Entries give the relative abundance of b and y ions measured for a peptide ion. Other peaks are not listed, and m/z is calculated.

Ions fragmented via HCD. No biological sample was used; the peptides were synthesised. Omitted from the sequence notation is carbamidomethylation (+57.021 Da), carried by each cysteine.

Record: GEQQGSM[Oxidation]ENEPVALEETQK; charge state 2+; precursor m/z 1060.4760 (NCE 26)
> 147.113 60 <y1>,
> 187.071 40 <b2>,
> 275.171 90 <y2>,
> 315.130 120 <b3>,
> 376.219 210 <y3>,
> 443.188 140 <b4>,
> 500.210 80 <b5>,
> 505.262 290 <y4>,
> 587.242 70 <b6>,
> 634.304 510 <y5>,
> 734.277 90 <b7>,
> 747.388 370 <y6>,
> 818.425 600 <y7>,
> 839.385 40 <y15^2+>,
> 863.320 100 <b8>,
> 903.415 290 <y16^2+>,
> 917.494 30 <y8>,
> 967.444 330 <y17^2+>,
> 977.363 100 <b9>,
> 1014.547 1000 <y9>,
> 1106.406 380 <b10>,
> 1143.589 180 <y10>,
> 1257.632 170 <y11>,
> 1302.527 150 <b12>,
> 1373.564 80 <b13>,
> 1386.675 110 <y12>,
> 1486.648 80 <b14>,
> 1533.710 60 <y13>,
> 1615.690 30 <b15>,
> 1620.742 30 <y14>,
> 1677.764 80 <y15>

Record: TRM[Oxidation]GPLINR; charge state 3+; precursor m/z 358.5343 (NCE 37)
> 175.119 820 <y1>,
> 203.099 90 <b3^2+>,
> 231.610 80 <b4^2+>,
> 258.156 310 <b2>,
> 280.136 60 <b5^2+>,
> 289.162 490 <y2>,
> 402.246 1000 <y3>,
> 405.191 110 <b3>,
> 462.213 970 <b4>,
> 515.330 500 <y4>,
> 612.383 70 <y5>,
> 669.404 20 <y6>,
> 672.350 40 <b6>

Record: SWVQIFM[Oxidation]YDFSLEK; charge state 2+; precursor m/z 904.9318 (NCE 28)
> 147.113 50 <y1>,
> 274.119 1000 <b2>,
> 276.155 60 <y2>,
> 373.187 290 <b3>,
> 389.239 50 <y3>,
> 476.271 110 <y4>,
> 501.246 270 <b4>,
> 598.271 40 <y9^2+>,
> 614.330 130 <b5>,
> 623.340 100 <y5>,
> 654.813 20 <y10^2+>,
> 718.842 70 <y11^2+>,
> 738.367 110 <y6>,
> 761.398 30 <b6>,
> 768.376 90 <y12^2+>,
> 901.430 200 <y7>,
> 908.433 20 <b7>,
> 1048.466 220 <y8>,
> 1195.534 730 <y9>,
> 1308.618 370 <y10>,
> 1436.677 240 <y11>,
> 1535.745 80 <y12>

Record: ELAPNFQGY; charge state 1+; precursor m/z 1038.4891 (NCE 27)
> 182.081 10 <y1>,
> 243.134 20 <b2>,
> 314.171 20 <b3>,
> 367.161 50 <y3>,
> 514.230 80 <y4>,
> 525.267 20 <b5>,
> 628.273 20 <y5>,
> 672.335 100 <b6>,
> 725.325 1000 <y6>,
> 796.362 210 <y7>,
> 800.394 70 <b7>,
> 857.415 20 <b8>

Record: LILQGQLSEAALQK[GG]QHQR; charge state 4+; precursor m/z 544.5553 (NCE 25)
> 175.119 30 <y1>,
> 227.175 330 <b2>,
> 303.178 40 <y2>,
> 340.259 50 <b3>,
> 351.197 10 <y7^3+>,
> 374.876 20 <y8^3+>,
> 398.555 60 <y9^3+>,
> 405.720 20 <y5^2+>,
> 440.236 40 <y3>,
> 441.569 10 <y10^3+>,
> 468.318 60 <b4>,
> 469.749 70 <y6^2+>,
> 470.580 70 <y11^3+>,
> 508.274 30 <y12^3+>,
> 525.340 40 <b5>,
> 526.291 250 <y7^2+>,
> 561.810 430 <y8^2+>,
> 568.295 40 <y4>,
> 569.968 30 <y14^3+>,
> 597.329 750 <y9^2+>,
> 612.654 70 <y15^3+>,
> 650.349 350 <y16^3+>,
> 653.398 270 <b6>,
> 661.850 660 <y10^2+>,
> 688.043 20 <y17^3+>,
> 705.366 1000 <y11^2+>,
> 761.908 310 <y12^2+>,
> 766.482 110 <b7>,
> 810.433 30 <y5>,
> 825.937 30 <y13^2+>,
> 853.514 20 <b8>,
> 854.448 470 <y14^2+>,
> 918.477 50 <y15^2+>,
> 938.492 30 <y6>,
> 982.557 20 <b9>

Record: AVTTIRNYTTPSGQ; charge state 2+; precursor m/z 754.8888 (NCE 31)
> 147.076 150 <y1>,
> 171.113 70 <b2>,
> 204.098 200 <y2>,
> 291.130 90 <y3>,
> 373.208 30 <b4>,
> 388.183 1000 <y4>,
> 489.230 140 <y5>,
> 642.393 50 <b6>,
> 919.500 70 <b8>,
> 1020.547 90 <b9>,
> 1023.485 50 <y9>,
> 1121.595 630 <b10>,
> 1237.617 50 <y11>,
> 1305.680 80 <b12>,
> 1338.665 70 <y12>,
> 1362.701 60 <b13>

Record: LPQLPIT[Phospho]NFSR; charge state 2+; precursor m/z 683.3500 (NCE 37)
> 175.119 100 <y1>,
> 211.144 220 <b2>,
> 262.151 80 <y2>,
> 339.203 1000 <b3>,
> 409.219 150 <y3>,
> 452.287 150 <b4>,
> 457.710 120 <y7^2+>,
> 514.252 40 <y8^2+>,
> 523.262 240 <y4>,
> 549.340 20 <b5>,
> 626.808 40 <y10^2+>,
> 704.276 20 <y5>,
> 914.413 370 <y7>,
> 1027.497 90 <y8>

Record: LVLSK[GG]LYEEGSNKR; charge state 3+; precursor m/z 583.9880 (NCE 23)
> 213.160 190 <b2>,
> 326.244 20 <b3>,
> 410.201 10 <y7^2+>,
> 491.733 30 <y8^2+>,
> 548.275 20 <y9^2+>,
> 561.310 20 <y5>,
> 669.344 50 <y10^2+>,
> 690.353 20 <y6>,
> 712.860 240 <y11^2+>,
> 769.402 1000 <y12^2+>,
> 818.936 90 <y13^2+>,
> 982.459 10 <y8>,
> 1095.543 10 <y9>

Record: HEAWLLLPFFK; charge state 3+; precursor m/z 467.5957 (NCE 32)
> 147.113 110 <y1>,
> 267.109 240 <b2>,
> 269.655 190 <y4^2+>,
> 294.181 470 <y2>,
> 326.197 40 <y5^2+>,
> 338.146 180 <b3>,
> 441.250 160 <y3>,
> 524.225 330 <b4>,
> 538.302 1000 <y4>,
> 637.309 680 <b5>,
> 651.386 250 <y5>,
> 750.393 400 <b6>,
> 764.471 100 <y6>